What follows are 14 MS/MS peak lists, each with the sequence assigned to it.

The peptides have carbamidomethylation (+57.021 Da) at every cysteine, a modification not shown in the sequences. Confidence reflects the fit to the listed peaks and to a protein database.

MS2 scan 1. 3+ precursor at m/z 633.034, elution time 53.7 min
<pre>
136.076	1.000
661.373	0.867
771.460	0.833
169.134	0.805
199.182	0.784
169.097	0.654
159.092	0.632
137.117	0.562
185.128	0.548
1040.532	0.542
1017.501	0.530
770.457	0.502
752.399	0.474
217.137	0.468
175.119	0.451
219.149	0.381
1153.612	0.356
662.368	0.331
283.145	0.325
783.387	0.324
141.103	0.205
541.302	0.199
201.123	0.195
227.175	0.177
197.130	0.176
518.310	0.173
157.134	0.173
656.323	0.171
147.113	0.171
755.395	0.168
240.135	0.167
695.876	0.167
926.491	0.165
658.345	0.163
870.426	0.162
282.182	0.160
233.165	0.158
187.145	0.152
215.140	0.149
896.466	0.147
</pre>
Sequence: LLPAIVHINHQPFLER
Certainty: fairly confident, 90%
Peaks accounted for: 175.119 y1, 199.182 a2, 227.175 b2, 282.182 int. LPA, 518.310 int. PAIVH, 661.373 y5, 926.491 y7, 1040.532 y8, 1153.612 y9

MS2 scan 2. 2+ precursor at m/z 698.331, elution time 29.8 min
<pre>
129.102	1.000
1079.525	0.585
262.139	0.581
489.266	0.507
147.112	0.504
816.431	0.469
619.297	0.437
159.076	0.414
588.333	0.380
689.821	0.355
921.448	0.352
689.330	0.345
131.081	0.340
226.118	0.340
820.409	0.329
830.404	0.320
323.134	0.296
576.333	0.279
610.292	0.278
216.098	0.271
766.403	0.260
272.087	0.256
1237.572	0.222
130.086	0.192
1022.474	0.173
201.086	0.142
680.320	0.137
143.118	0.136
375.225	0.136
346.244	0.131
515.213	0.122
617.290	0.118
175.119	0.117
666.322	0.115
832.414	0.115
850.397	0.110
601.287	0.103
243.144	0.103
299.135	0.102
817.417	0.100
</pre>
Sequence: SAGTGTTEDTEAKK
Certainty: confident, 99%
Peaks accounted for: 129.102 y1-H2O, 130.086 y1-NH3, 131.081 a2, 147.112 y1, 159.076 b2, 201.086 int. EA, 216.098 b3, 299.135 b4-H2O, 346.244 y3, 576.333 y5, 610.292 y12-H2O^2+, 619.297 y12^2+, 689.330 precursor-H2O^2+, 689.821 precursor-NH3^2+, 820.409 y7, 921.448 y8, 1079.525 y10

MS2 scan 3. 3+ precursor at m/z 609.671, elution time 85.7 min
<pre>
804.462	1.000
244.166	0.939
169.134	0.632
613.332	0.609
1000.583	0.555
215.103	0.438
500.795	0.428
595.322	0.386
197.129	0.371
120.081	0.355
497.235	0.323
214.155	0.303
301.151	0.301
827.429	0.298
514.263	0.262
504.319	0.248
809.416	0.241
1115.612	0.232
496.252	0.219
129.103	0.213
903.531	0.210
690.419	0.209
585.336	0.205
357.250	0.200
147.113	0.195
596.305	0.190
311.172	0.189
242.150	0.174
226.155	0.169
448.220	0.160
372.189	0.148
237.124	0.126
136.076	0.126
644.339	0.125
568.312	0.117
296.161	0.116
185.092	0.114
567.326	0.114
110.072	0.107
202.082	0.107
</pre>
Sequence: QIASGGVVDPVNSVFLPK
Certainty: confident, 99%
Peaks accounted for: 120.081 immonium F, 129.103 y1-H2O, 147.113 y1, 169.134 int. PV-CO, 197.129 int. PV, 202.082 int. NS, 214.155 a2, 215.103 int. VD, 226.155 y2-H2O, 242.150 b2, 244.166 y2, 296.161 b3-NH3, 301.151 int. VNS, 311.172 int. PVN, 357.250 y3, 448.220 int. NSVF, 496.252 b6-H2O, 497.235 b6-NH3, 500.795 y9^2+, 504.319 y4, 514.263 b6, 585.336 a7, 595.322 b7-H2O, 596.305 b7-NH3, 613.332 b7, 644.339 int. PVNSVF, 690.419 y6, 804.462 y7, 809.416 b9-H2O, 827.429 b9, 903.531 y8, 1000.583 y9, 1115.612 y10

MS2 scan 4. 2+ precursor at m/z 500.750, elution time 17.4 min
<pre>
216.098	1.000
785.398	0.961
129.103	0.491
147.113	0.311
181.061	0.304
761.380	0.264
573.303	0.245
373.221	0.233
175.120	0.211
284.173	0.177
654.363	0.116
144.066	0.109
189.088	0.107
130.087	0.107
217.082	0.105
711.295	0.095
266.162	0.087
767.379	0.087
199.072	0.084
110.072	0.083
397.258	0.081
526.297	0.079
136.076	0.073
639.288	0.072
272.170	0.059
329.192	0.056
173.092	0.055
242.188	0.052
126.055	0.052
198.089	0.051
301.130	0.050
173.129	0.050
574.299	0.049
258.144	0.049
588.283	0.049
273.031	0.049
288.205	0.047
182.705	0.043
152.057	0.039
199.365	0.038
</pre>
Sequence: SQMQELHK
Certainty: confident, 99%
Peaks accounted for: 110.072 immonium H, 129.103 y1-H2O, 130.087 y1-NH3, 147.113 y1, 198.089 b2-H2O, 199.072 b2-NH3, 216.098 b2, 266.162 y2-H2O, 284.173 y2, 397.258 y3, 526.297 y4, 654.363 y5, 767.379 y6-H2O, 785.398 y6

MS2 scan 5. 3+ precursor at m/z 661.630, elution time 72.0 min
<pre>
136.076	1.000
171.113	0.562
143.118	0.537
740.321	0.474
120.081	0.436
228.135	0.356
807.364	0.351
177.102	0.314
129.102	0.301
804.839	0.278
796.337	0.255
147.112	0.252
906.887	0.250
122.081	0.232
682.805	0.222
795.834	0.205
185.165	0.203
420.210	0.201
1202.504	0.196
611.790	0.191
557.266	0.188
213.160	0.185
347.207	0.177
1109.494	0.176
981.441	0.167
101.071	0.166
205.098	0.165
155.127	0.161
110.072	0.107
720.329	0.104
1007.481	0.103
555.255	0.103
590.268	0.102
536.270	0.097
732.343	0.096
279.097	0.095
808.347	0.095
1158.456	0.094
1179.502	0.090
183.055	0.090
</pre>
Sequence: VAGFEDGGAGDSLSYHSGQ[Deamidated]K
Certainty: confident, 99%
Peaks accounted for: 110.072 immonium H, 120.081 immonium F, 129.102 y1-H2O, 136.076 immonium Y, 143.118 a2, 147.112 y1, 171.113 b2, 177.102 int. GF-CO, 205.098 int. GF, 228.135 b3, 420.210 y4, 557.266 y5, 590.268 y11^2+, 682.805 y14^2+, 720.329 y6, 740.321 y15^2+, 795.834 y16-H2O^2+, 796.337 y16-NH3^2+, 804.839 y16^2+, 807.364 y7, 906.887 y18^2+, 1007.481 y9

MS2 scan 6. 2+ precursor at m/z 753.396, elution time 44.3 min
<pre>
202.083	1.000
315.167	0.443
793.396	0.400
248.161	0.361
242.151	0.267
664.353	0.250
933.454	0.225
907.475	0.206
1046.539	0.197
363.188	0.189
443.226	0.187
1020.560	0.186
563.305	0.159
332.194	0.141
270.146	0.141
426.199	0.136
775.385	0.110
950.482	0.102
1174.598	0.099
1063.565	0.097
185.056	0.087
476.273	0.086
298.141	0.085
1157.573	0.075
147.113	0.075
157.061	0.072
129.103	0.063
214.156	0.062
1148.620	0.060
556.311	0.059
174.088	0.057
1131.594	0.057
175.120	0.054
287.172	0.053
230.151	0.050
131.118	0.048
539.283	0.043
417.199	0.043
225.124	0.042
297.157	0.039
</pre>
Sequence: SNLQIR[Deamidated]ETSLDTK
Certainty: confident, 99%
Peaks accounted for: 129.103 y1-H2O, 147.113 y1, 174.088 a2, 185.056 b2-NH3, 202.083 b2, 214.156 int. LQ-CO, 230.151 y2-H2O, 242.151 int. LQ, 248.161 y2, 287.172 a3, 297.157 b3-H2O, 298.141 b3-NH3, 315.167 b3, 363.188 y3, 417.199 int. TSLD, 426.199 b4-NH3, 443.226 b4, 476.273 y4, 539.283 b5-NH3, 556.311 b5, 563.305 y5, 664.353 y6, 775.385 y7-H2O, 793.396 y7, 933.454 y8-NH3, 950.482 y8, 1046.539 y9-NH3, 1063.565 y9, 1174.598 y10-NH3

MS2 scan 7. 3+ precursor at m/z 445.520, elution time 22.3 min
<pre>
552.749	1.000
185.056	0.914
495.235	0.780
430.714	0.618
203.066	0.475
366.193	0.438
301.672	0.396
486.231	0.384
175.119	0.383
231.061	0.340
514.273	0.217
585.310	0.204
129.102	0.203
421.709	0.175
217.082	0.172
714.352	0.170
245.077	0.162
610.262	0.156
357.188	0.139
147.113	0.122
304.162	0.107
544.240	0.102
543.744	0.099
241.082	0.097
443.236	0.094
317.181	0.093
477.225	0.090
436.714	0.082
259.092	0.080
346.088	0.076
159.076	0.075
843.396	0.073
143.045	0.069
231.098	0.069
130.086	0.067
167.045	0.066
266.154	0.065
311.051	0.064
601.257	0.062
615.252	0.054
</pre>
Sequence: DDDEEEAARER
Certainty: confident, 99%
Peaks accounted for: 175.119 y1, 203.066 a2, 217.082 int. DE-CO, 231.061 b2, 231.098 int. EE-CO, 241.082 int. EE-H2O, 245.077 int. DE, 259.092 int. EE, 266.154 y4^2+, 301.672 y5^2+, 304.162 y2, 346.088 b3, 357.188 y6-H2O^2+, 366.193 y6^2+, 421.709 y7-H2O^2+, 430.714 y7^2+, 443.236 y3-NH3, 486.231 y8-H2O^2+, 495.235 y8^2+, 514.273 y4-NH3, 543.744 y9-H2O^2+, 544.240 y9-NH3^2+, 552.749 y9^2+, 585.310 y5-NH3, 601.257 y10-H2O^2+, 610.262 y10^2+, 714.352 y6-NH3, 843.396 y7-NH3

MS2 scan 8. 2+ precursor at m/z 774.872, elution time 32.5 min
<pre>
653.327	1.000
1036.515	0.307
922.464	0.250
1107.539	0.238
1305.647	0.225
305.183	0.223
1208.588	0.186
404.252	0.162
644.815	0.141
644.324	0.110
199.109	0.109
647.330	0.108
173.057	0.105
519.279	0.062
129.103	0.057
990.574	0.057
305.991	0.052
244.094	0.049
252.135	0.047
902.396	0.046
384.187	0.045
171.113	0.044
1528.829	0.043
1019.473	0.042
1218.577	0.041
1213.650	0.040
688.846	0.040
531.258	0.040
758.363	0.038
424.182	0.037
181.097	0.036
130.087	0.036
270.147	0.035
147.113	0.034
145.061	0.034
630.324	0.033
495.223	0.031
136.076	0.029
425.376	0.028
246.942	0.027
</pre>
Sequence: N[Deamidated]GAPTANFQQDVGTK
Certainty: confident, 99%
Peaks accounted for: 129.103 y1-H2O, 130.087 y1-NH3, 145.061 a2, 147.113 y1, 171.113 int. PT-CO, 173.057 b2, 181.097 int. PT-H2O, 199.109 int. PT, 244.094 b3, 252.135 int. APT-H2O, 270.147 int. APT, 305.183 y3, 384.187 int. PTAN, 404.252 y4, 424.182 b5-H2O, 495.223 b6-H2O, 519.279 y5, 531.258 int. PTANF, 644.324 y12-H2O^2+, 644.815 y12-NH3^2+, 647.330 y6, 653.327 y12^2+, 688.846 y13^2+, 758.363 y7-NH3, 902.396 b9, 922.464 y8, 1019.473 y9-NH3, 1036.515 y9, 1107.539 y10, 1208.588 y11, 1305.647 y12

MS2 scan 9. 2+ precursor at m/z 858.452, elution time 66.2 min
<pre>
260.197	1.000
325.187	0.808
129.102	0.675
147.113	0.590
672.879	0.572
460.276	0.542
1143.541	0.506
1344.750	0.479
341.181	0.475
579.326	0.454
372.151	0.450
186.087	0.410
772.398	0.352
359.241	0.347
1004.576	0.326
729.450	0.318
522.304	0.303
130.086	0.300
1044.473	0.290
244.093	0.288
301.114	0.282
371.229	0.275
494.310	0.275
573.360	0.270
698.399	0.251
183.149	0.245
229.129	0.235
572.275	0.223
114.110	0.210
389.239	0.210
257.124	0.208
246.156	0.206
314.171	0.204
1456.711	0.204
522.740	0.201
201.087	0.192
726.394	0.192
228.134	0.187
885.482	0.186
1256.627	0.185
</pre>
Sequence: AGGADPDKFQGVIAELK
Certainty: confident, 99%
Peaks accounted for: 129.102 y1-H2O, 130.086 y1-NH3, 147.113 y1, 186.087 b3, 201.087 int. AE, 229.129 a4, 244.093 int. GAD, 257.124 b4, 260.197 y2, 301.114 int. GGAD, 314.171 int. IAE, 341.181 int. PDK, 371.229 y3-H2O, 372.151 b5, 389.239 y3, 460.276 y4, 522.740 b11^2+, 572.275 b12^2+, 573.360 y5, 672.879 y12^2+, 729.450 y7, 1004.576 y9, 1044.473 b11, 1143.541 b12, 1256.627 b13, 1344.750 y12, 1456.711 b15

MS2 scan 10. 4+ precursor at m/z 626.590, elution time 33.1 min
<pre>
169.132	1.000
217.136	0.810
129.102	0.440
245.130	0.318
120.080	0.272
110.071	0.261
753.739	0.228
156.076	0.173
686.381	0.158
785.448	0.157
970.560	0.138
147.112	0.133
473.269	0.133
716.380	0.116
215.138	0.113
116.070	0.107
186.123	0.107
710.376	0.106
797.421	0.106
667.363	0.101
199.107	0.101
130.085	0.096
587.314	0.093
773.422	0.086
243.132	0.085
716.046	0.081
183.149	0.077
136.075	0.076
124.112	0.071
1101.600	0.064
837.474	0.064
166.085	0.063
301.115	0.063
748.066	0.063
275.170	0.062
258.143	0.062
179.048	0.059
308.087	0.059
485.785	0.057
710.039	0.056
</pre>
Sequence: LMIEQNTKSPLFMGKVVNPTQK
Certainty: confident, 99%
Peaks accounted for: 120.080 immonium F, 129.102 y1-H2O, 130.085 y1-NH3, 147.112 y1, 186.123 int. GK, 199.107 int. PT, 215.138 int. IE-CO, 217.136 a2, 243.132 int. IE, 245.130 b2, 258.143 y2-NH3, 275.170 y2, 473.269 y4, 485.785 y9^2+, 587.314 y5, 686.381 y6, 710.039 b19^3+, 710.376 b19^3+ isotope, 716.046 y19^3+, 716.380 y19^3+ isotope, 753.739 y20^3+, 773.422 y14^2+, 785.448 y7, 797.421 y21^3+, 837.474 y15^2+, 970.560 y9, 1101.600 y10

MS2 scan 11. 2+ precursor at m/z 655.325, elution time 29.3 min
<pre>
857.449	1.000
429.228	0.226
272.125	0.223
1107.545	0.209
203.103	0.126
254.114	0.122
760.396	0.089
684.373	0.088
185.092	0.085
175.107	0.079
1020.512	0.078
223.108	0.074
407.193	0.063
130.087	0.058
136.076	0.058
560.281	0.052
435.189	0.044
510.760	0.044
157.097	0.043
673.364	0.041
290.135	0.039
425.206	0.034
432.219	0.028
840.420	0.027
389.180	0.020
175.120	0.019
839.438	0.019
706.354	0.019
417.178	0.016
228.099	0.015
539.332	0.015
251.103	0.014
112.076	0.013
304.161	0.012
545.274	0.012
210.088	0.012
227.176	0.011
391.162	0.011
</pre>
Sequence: TTSYPSLQQER
Certainty: confident, 99%
Peaks accounted for: 136.076 immonium Y, 175.107 a2, 175.120 y1, 185.092 b2-H2O, 203.103 b2, 223.108 int. SY-CO, 251.103 int. SY, 272.125 b3-H2O, 290.135 b3, 304.161 y2, 429.228 y7^2+, 432.219 y3, 435.189 b4-H2O, 510.760 y8^2+, 545.274 y9-H2O^2+, 560.281 y4, 673.364 y5, 760.396 y6, 839.438 y7-H2O, 840.420 y7-NH3, 857.449 y7, 1020.512 y8, 1107.545 y9

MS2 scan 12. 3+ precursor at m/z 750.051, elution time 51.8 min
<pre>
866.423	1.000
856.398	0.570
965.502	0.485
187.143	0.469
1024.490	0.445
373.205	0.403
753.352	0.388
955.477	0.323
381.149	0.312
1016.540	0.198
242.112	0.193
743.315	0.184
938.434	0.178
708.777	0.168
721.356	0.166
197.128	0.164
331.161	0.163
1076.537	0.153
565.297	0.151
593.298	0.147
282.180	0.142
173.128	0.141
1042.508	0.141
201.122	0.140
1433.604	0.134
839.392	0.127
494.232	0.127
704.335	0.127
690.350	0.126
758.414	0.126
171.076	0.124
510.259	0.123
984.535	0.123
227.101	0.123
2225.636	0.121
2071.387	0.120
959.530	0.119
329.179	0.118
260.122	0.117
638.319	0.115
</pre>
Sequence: TSAAEGPELVSLQVLDQHPVGT
Certainty: confident, 99%
Peaks accounted for: 171.076 b2-H2O, 173.128 int. SL-CO, 197.128 int. PV, 201.122 int. SL, 227.101 int. PE, 242.112 b3-H2O, 260.122 b3, 329.179 int. SLQ, 331.161 b4, 373.205 y4, 381.149 int. DQH, 494.232 int. LDQH, 510.259 y5, 638.319 y6, 743.315 b8, 753.352 y7, 856.398 b9, 866.423 y8, 955.477 b10, 965.502 y9, 1024.490 b11-H2O, 1042.508 b11, 1076.537 y10-NH3

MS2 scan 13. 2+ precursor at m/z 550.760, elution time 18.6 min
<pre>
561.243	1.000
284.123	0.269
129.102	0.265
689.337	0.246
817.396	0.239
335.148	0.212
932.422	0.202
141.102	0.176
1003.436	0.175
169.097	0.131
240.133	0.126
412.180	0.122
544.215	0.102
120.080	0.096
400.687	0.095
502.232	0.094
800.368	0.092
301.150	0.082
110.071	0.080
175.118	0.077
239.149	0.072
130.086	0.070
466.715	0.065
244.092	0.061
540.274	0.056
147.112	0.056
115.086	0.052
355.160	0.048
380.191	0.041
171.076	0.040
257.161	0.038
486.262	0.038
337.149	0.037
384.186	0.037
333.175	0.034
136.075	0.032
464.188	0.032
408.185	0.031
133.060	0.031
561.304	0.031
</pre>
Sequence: PADQKPECR
Certainty: confident, 99%
Peaks accounted for: 141.102 a2, 169.097 b2, 175.118 y1, 244.092 int. DQ, 257.161 int. QK, 284.123 b3, 335.148 y2, 384.186 a4, 400.687 y6-NH3^2+, 412.180 b4, 464.188 y3, 466.715 y7^2+, 502.232 y8^2+, 540.274 b5, 544.215 y4-NH3, 561.243 y4, 689.337 y5, 800.368 y6-NH3, 817.396 y6, 932.422 y7

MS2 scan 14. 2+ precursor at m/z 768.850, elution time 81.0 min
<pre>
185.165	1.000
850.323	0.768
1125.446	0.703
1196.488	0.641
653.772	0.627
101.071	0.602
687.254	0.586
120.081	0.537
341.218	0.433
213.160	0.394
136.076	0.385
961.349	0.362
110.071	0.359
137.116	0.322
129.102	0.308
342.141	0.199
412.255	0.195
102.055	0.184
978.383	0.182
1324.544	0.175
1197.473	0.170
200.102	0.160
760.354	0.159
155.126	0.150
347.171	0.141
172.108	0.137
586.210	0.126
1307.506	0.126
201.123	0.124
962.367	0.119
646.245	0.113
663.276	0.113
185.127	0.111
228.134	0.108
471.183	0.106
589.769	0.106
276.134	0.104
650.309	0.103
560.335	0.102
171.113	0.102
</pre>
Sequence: LVQAFQYTDEHGE
Certainty: confident, 99%
Peaks accounted for: 101.071 immonium Q, 102.055 immonium E, 110.071 immonium H, 120.081 immonium F, 136.076 immonium Y, 172.108 int. QA-CO, 185.165 a2, 200.102 int. QA, 213.160 b2, 228.134 int. VQ, 276.134 int. FQ, 341.218 b3, 342.141 y3, 347.171 int. QAF, 412.255 b4, 471.183 y4, 586.210 y5, 653.772 y11-H2O^2+, 687.254 y6, 850.323 y7, 961.349 y8-NH3, 978.383 y8, 1125.446 y9, 1196.488 y10, 1307.506 y11-NH3, 1324.544 y11

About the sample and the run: Origin (species): Homo sapiens. Fragment ions were generated by HCD.